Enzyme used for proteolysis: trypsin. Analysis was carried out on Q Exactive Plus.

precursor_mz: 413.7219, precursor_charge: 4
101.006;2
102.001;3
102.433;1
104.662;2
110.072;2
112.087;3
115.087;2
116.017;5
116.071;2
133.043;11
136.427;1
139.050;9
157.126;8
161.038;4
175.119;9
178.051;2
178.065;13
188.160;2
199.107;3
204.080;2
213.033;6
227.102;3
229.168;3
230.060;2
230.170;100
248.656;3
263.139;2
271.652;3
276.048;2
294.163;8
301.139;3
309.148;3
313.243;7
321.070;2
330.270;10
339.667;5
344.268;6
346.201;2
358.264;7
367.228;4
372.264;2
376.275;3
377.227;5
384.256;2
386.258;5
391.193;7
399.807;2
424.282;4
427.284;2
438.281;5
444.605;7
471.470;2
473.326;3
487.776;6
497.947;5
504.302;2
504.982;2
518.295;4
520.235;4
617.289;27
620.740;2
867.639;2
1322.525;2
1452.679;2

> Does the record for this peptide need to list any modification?
Reportable modification: yes; carbamidomethylation on C1, carbamidomethylation on C2, a TMT 6/10/11-plex tag on K3 and a TMT 6/10/11-plex tag on K4.

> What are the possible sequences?
C[Carbamidomethyl]C[Carbamidomethyl]K[TMT6plex]K[TMT6plex]PESER [99%]

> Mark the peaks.
ion	m/z
y1 +R	175.119
y3 +SE	391.193
y4 +E	520.235
y5 +P	617.289
y5++	309.148
y6++ +K[TMT6plex]	487.776
y7+++ +K[TMT6plex]	444.605
y8+++ +C[Carbamidomethyl]	497.947
b2 +C[Carbamidomethyl]C[Carbamidomethyl]	321.070
b3++ +K[TMT6plex]	339.667
b4++ +K[TMT6plex]	518.295
a1	133.043
R-NH3 immonium	112.087
intact tag	230.170

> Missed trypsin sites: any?
Uncut after K3; total 1.

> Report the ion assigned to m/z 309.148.
The ion at m/z 309.148 is y5++, corresponding to the last 5 residues (PESER), charge 2+.